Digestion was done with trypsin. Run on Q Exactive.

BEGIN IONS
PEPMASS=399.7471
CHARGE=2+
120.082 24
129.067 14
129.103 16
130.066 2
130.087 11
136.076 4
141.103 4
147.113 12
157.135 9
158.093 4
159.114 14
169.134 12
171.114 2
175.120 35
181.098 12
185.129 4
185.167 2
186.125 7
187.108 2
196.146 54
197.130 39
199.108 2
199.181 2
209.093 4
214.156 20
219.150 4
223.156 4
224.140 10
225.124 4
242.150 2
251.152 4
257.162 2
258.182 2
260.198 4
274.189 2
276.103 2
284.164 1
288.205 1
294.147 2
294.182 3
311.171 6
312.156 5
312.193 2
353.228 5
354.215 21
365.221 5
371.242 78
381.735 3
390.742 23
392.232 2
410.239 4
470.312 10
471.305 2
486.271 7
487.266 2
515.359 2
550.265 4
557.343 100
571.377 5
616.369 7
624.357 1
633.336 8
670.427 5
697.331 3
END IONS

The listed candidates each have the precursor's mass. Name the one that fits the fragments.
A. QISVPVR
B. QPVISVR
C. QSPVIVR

A, sequence QISVPVR.

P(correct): 99%
Identified fragments: 175.120: y1 | 274.189: y2 | 371.242: y3 | 470.312: y4 | 557.343: y5 | 670.427: y6 | 242.150: b2 | 158.093: y1-17 | 257.162: y2-17 | 354.215: y3-17 | 224.140: b2-18 | 225.124: b2-17 | 311.171: b3-18 | 312.156: b3-17 | 410.239: b4-18 | 214.156: a2 | 390.742: precursor-18^2 | 159.114: int. SV-28 | 169.134: int. VP-28 | 187.108: int. SV | 197.130: int. VP | 284.164: int. SVP